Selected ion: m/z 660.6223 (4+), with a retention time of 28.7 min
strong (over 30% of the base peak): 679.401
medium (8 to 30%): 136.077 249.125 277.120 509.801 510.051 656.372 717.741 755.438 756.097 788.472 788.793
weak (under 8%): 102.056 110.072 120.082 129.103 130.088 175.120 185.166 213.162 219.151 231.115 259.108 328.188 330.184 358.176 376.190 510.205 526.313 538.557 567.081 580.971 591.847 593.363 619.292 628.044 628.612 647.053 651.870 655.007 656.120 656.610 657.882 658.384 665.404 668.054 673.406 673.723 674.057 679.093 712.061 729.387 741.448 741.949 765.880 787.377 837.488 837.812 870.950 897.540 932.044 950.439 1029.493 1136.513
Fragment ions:
* 175.120 = y1+
* 593.363 = y10++
* 657.882 = y11++
* 628.044 = y16+++
* 647.053 = y17+++
* 679.401 = y18+++
* 717.741 = y19+++
* 755.438 = y20+++
* 837.488 = y22+++
* 277.120 = b2+
* 376.190 = b3+
* 259.108 = b2-H2O+
* 358.176 = b3-H2O+
* 102.056 = a1+
* 249.125 = a2+
* 656.120 = p-H2O++++
* 656.372 = p-NH3++++
* 185.166 = int(VL-CO)
* 213.162 = int(VL)
* 328.188 = int(VLD)
* 526.313 = int(PGSRK)
* 120.082 = imm F
* 658.384 = y11++ isotope
Candidate sequences:
  EFVLDPGSRKPVETLANLTQLRR - almost certain
PTMs: none; Error: +1.7 ppm; Matched intensity: 56%; Bonds covered: 10 of 22; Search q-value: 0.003; Protein: CO dehydrogenase/acetyl-CoA synthase delta subunit, TIM barrel (DEACI_1303, A0A8S0VXF1); Position in protein: 225-247; Order not fixed by the main ion series: S8-V12, T14-R22
Further peaks fit a co-eluting peptide: RFEADPAYADFATM(+15.99)MVK, charge 3, m/z 660.31; its peaks: b5+ 619.292, b7+ 787.377, b8+ 950.439, b10+ 1136.513

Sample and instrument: Origin (species): Acididesulfobacillus acetoxydans. Conditions of this sample: strain: DSM 29876; material: cells; medium: anoxic basal medium with glycerol and yeast extract; time: mid-exponential phase; treatment: nitrate as electron acceptor (20 mM nitrate). The protease here was trypsin. Precursors were fragmented using HCD; instrument: Orbitrap Exploris 480.